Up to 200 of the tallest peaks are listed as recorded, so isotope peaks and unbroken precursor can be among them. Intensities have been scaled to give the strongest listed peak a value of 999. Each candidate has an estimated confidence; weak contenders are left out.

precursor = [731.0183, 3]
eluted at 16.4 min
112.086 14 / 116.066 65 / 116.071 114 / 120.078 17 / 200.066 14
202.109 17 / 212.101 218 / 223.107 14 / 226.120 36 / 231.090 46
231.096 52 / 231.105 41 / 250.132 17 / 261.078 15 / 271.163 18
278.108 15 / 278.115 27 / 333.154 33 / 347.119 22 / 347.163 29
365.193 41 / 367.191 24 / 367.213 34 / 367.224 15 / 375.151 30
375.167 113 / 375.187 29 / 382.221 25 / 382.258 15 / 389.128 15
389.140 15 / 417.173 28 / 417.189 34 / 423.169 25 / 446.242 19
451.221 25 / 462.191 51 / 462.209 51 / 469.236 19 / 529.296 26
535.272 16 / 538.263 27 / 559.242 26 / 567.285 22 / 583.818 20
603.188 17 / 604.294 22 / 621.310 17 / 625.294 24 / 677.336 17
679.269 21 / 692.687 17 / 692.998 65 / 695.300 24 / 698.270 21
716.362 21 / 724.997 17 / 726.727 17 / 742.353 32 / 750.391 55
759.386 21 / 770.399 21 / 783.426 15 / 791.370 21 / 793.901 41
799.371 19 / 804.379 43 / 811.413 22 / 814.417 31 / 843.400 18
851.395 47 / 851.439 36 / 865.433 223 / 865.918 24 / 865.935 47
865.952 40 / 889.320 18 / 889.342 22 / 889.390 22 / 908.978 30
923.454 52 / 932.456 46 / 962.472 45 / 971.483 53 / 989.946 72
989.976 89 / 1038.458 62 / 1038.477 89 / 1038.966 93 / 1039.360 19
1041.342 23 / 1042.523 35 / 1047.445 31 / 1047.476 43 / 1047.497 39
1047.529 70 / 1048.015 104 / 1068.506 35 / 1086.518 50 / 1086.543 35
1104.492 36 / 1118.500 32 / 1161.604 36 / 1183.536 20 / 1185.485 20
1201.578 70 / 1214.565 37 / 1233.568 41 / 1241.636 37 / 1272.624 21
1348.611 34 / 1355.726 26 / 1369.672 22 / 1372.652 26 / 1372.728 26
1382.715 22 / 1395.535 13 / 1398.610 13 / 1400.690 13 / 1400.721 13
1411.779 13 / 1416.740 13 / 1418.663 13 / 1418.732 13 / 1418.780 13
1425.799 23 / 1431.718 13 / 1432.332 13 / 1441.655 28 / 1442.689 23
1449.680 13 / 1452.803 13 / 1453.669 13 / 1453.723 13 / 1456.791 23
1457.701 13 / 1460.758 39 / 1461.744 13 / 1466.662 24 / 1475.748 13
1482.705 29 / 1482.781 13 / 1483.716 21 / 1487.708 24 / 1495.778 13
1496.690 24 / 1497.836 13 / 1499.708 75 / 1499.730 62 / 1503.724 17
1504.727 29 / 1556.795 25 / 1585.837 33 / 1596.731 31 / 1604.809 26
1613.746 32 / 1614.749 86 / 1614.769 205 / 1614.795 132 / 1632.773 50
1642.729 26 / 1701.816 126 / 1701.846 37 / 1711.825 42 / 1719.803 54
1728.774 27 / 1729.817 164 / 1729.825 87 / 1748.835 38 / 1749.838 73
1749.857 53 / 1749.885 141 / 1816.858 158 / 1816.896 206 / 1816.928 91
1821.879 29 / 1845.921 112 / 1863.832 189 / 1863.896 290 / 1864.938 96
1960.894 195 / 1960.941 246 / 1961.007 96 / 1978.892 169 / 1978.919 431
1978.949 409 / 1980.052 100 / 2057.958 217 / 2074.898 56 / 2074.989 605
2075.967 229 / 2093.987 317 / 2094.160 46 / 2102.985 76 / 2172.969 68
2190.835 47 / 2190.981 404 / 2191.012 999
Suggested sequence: PNYSPQRFPNAQRAFADDP - 99%
Modifications: none
Formula: C97H139N29O30
Precursor mass error: +4.0 ppm
Cleavages seen: 17 of 18
Protein: Large proline-rich protein BAG6 (BAG6, P46379)
Species: Homo sapiens
Assigned peaks: [(116.071, "y1"), (231.096, "y2"), (417.173, "y4"), (791.370, "y7"), (1104.492, "y10"), (1348.611, "y12"), (1504.727, "y13"), (1632.773, "y14"), (1729.825, "y15"), (865.433, "y15^2"), (1816.858, "y16"), (2093.987, "y18"), (1047.497, "y18^2"), (212.101, "b2"), (375.167, "b3"), (462.191, "b4"), (559.242, "b5"), (843.400, "b7"), (1201.578, "b10"), (1272.624, "b11"), (1400.690, "b12"), (1556.795, "b13"), (814.417, "b14^2"), (1845.921, "b16"), (923.454, "b16^2"), (1960.941, "b17"), (2075.967, "b18"), (1038.477, "b18^2"), (451.221, "y8-18^2"), (1086.518, "y10-18"), (1487.708, "y13-17"), (1614.769, "y14-18"), (1711.825, "y15-18"), (1038.966, "y18-17^2"), (535.272, "b9-18^2"), (1183.536, "b10-18"), (770.399, "b13-17^2"), (2057.958, "b18-18"), (347.163, "a3"), (724.997, "p-18^3"), (2191.012, "p"), (382.221, "int. PQR"), (112.086, "immonium R-17"), (120.078, "immonium F"), (865.935, "y15^2 M+1")]

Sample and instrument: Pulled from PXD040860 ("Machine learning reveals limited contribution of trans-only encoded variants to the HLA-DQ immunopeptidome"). Sample organism: Homo sapiens. The sample: run type: fraction series; strain: IHW09013; material: HLA-homozygous B lymphoblastoid cells; medium: RPMI with 15% fetal bovine serum and sodium pyruvate; extract: HLA-DQ-bound peptides (SPVL3 antibody affinity eluate); fraction: RP-HPLC fraction 26. Which protease was used? None; the peptides were measured undigested. The spectra were recorded on TripleTOF 5600.